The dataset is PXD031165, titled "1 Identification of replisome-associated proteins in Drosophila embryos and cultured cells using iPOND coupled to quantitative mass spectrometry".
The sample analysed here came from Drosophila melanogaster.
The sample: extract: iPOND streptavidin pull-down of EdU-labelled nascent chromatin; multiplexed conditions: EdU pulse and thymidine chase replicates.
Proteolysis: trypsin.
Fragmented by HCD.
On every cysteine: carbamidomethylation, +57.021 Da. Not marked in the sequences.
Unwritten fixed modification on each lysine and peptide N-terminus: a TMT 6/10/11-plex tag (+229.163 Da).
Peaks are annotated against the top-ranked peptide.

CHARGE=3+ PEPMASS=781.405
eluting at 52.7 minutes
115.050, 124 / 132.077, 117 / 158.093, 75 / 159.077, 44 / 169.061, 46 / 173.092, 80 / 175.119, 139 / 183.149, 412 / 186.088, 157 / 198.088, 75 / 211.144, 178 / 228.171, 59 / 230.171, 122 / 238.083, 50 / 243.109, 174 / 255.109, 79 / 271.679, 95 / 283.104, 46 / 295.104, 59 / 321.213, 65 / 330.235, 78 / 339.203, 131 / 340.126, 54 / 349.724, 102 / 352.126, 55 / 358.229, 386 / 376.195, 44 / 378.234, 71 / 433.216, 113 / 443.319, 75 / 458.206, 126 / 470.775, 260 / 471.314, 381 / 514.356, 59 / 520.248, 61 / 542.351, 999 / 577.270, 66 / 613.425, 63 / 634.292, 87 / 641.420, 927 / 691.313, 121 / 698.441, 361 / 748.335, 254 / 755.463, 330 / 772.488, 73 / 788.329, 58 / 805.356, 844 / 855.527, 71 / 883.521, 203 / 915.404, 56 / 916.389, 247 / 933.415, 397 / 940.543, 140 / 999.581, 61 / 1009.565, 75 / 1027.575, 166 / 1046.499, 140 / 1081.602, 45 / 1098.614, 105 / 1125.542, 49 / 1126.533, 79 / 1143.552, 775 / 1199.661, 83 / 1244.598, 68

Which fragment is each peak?
y1 +R 175.119
y4 +GGS 376.195
y5 +G 433.216
y6 +S 520.248
y7 +G 577.270
y8 +G 634.292
y9 +G 691.313
y10 +G 748.335
y11 +G 805.356
y12 +Q 933.415
y13 +L 1046.499
y14 +P 1143.552
y15 +T 1244.598
b1 +Q 358.229
b2 +I 471.314
b3 +A 542.351
b4 +V 641.420
b5 +G 698.441
b6 +G 755.463
b7 +Q 883.521
b8 +G 940.543
b9 +S 1027.575
b10 +A 1098.614
b11 +T 1199.661
y1-NH3 158.093
y11-NH3 788.329
y12-H2O 915.404
y12-NH3 916.389
y12-H2O^2 458.206
y14-H2O 1125.542
y14-NH3 1126.533
b9-H2O 1009.565
a1 330.235
a2 443.319
a3 514.356
a4 613.425
a7 855.527
a9 999.581
internal GG 115.050
internal SA 159.077
internal AT 173.092
internal PL-CO 183.149
internal GQ 186.088
internal PL 211.144
internal GGQ 243.109
internal PLQ 339.203
whole tag 230.171

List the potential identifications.
QIAVGGQGSATPLQGGGGGSGGGSR
Chance of being right: 99%
Runners-up: none